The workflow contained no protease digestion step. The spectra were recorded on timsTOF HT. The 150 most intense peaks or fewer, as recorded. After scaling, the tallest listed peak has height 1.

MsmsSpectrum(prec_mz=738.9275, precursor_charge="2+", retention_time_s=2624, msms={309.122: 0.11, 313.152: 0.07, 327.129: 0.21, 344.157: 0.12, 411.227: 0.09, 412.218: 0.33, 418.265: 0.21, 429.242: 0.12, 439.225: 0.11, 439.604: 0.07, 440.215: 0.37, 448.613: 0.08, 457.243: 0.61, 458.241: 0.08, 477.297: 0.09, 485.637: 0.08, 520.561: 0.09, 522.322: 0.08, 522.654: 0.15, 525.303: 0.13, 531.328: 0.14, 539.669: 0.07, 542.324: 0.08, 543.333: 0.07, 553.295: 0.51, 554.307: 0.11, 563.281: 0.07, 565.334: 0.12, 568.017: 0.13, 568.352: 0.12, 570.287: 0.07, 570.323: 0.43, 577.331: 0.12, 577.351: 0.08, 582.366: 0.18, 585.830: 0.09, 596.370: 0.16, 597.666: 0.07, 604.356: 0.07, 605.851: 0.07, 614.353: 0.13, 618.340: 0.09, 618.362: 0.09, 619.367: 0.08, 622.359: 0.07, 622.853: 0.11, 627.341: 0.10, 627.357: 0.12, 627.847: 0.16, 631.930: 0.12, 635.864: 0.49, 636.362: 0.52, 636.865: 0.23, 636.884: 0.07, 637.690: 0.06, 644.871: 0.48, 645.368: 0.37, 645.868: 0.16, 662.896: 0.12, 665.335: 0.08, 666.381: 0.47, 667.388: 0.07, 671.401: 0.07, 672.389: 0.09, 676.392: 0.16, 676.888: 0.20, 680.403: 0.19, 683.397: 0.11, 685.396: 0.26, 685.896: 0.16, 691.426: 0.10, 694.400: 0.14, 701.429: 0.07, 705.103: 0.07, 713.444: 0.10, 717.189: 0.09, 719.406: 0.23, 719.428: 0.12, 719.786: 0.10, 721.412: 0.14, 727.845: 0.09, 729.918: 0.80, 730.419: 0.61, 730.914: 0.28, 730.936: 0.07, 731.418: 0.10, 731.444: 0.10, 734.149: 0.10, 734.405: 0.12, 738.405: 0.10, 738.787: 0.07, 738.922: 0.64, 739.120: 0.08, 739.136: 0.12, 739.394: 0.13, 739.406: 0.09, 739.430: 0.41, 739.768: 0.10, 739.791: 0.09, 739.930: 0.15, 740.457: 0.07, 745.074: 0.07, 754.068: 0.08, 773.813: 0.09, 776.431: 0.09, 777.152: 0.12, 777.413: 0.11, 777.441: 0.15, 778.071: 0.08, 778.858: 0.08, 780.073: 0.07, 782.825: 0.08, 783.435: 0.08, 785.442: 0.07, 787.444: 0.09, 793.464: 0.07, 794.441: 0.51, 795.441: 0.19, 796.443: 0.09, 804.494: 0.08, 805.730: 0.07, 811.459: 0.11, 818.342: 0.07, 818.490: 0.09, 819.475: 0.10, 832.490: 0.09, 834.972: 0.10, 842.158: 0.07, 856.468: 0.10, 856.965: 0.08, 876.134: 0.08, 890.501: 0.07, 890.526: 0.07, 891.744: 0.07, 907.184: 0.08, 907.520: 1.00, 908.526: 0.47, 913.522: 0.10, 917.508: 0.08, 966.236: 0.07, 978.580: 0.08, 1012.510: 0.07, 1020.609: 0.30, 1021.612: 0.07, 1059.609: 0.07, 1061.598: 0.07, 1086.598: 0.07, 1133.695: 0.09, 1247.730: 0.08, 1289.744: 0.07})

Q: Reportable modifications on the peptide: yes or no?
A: Negative.

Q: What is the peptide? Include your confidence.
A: QTNLILQTFKTVA
P(correct): 99%
Lower-ranked matches: -

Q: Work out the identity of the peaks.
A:
m/z 907.52: y8
m/z 729.92: precursor-H2O++
m/z 738.92: precursor++
m/z 730.42: precursor-H2O++ M+1
m/z 457.24: b4
m/z 636.36: b11-NH3++
m/z 553.30: b5-NH3
m/z 794.44: y7
m/z 635.86: b11-H2O++
m/z 644.87: b11++
m/z 908.53: y8 M+1
m/z 666.38: y6
m/z 570.32: b5
m/z 440.22: b4-NH3
m/z 645.37: b11++ M+1
m/z 1020.61: y9
m/z 730.91: precursor-H2O++ M+2
m/z 685.40: b12-H2O++
m/z 636.87: b11-NH3++ M+1
m/z 418.27: y4
m/z 327.13: b3-NH3
m/z 795.44: y7 M+1
m/z 645.87: b11++ M+2
m/z 685.90: b12-H2O++ M+1
m/z 694.40: b12++
m/z 565.33: y5
m/z 344.16: b3
m/z 429.24: a4
m/z 777.41: y7-NH3
m/z 683.40: b6
m/z 439.23: b4-H2O
m/z 811.46: b7
m/z 731.42: precursor-H2O++ M+3
m/z 796.44: y7 M+2
m/z 776.43: y7-H2O
m/z 585.83: b10-NH3++
m/z 1133.70: y10
m/z 1247.73: y11
m/z 1021.61: y9 M+1
m/z 667.39: y6 M+1
m/z 890.50: y8-NH3
m/z 793.46: b7-H2O

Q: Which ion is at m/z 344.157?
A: It is b3 at m/z 344.157: the first 3 residues (QTN), charge 1+.